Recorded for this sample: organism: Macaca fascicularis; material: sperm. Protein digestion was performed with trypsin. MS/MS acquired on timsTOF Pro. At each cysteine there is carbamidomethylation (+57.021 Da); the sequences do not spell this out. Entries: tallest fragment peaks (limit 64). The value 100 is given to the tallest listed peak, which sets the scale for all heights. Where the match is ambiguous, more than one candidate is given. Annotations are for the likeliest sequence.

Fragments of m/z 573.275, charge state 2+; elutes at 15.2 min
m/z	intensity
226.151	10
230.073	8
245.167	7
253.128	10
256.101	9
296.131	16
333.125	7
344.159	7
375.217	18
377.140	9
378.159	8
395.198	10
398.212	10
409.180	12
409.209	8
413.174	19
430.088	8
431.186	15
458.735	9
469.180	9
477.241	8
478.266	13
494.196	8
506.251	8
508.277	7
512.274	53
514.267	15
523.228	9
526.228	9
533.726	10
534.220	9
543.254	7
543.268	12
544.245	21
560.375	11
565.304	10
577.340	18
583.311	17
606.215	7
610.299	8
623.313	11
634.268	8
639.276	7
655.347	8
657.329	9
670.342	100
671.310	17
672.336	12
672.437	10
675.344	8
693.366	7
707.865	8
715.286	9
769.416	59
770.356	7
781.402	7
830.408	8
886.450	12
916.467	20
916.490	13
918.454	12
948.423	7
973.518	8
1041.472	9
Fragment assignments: y3 = 375.217; y4 = 512.274; y5 = 583.311; y6 = 670.342; y7 = 769.416; y8 = 916.467; y8++ = 458.735; b2 = 230.073; b3 = 377.140; b6 = 634.268; y5-H2O = 565.304; int SAH = 296.131; int VSAH = 395.198
Proposed sequence: DNFVSAHLDK
Conf.: confident, 99%
Alternatives: none
Monoisotopic mass: 1144.5513 Da | Explained intensity: 40% | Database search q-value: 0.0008 | Neutral mass: 1144.535 Da